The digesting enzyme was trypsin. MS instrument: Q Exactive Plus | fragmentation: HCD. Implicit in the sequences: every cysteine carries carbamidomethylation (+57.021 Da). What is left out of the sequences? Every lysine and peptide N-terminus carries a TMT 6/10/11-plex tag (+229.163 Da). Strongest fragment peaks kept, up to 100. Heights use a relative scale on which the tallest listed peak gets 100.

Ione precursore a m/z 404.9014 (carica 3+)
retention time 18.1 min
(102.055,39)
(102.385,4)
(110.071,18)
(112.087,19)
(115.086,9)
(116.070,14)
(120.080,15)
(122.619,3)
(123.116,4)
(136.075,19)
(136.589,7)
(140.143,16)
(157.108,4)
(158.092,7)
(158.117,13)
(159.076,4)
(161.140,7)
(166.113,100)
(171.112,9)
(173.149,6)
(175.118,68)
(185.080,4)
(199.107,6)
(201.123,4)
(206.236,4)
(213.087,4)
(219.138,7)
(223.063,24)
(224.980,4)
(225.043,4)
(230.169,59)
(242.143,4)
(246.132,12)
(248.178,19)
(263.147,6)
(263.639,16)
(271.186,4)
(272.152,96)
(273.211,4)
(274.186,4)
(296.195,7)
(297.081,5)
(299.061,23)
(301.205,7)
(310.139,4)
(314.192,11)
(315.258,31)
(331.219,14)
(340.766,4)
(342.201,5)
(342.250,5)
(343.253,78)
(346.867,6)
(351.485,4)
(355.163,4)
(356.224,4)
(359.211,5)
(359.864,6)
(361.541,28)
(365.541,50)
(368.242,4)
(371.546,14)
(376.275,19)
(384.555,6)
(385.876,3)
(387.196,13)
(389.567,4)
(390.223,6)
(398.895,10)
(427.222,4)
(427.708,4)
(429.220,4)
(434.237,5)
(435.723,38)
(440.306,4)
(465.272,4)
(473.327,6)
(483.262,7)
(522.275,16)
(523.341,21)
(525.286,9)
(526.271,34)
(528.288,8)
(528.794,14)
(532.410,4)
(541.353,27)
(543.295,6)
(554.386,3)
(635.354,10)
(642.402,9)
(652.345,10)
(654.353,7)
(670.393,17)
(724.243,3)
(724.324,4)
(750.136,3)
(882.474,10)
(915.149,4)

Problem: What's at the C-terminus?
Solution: R, that is, arginine.

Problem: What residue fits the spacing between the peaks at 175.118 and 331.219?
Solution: Gap 156.101: arginine (R), residue mass 156.101.

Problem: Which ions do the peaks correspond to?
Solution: 175.118 (y1); 331.219 (y2); 166.113 (y2(2+)); 543.295 (y4); 272.152 (y4(2+)); 387.196 (y6(2+)); 435.723 (y7(2+)); 343.253 (b1); 440.306 (b2); 541.353 (b3); 670.393 (b4); 882.474 (b6); 157.108 (y1-H2O); 158.092 (y1-NH3); 314.192 (y2-NH3); 429.220 (y3-NH3); 525.286 (y4-H2O); 526.271 (y4-NH3); 263.147 (y4-H2O(2+)); 263.639 (y4-NH3(2+)); 523.341 (b3-H2O); 315.258 (a1); 642.402 (a4); 398.895 (parent-H2O(3+)); 171.112 (int. PT-CO); 199.107 (int. PT); 213.087 (int. PD); 102.055 (immonium E); 112.087 (immonium R-NH3); 230.169 (intact tag)

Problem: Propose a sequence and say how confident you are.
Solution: IPTEPDRR
How sure: 0.99

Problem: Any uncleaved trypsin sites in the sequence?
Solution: Missed sites: 1, after R7.

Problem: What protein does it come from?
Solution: Phosphatase and actin regulator 4 (phactr4a, A0AB13A991), residues 177 to 184.

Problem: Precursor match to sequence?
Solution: Expected m/z 404.9015; deviation -0.1 ppm.

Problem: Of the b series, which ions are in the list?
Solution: b1, b2, b3, b4 and b6.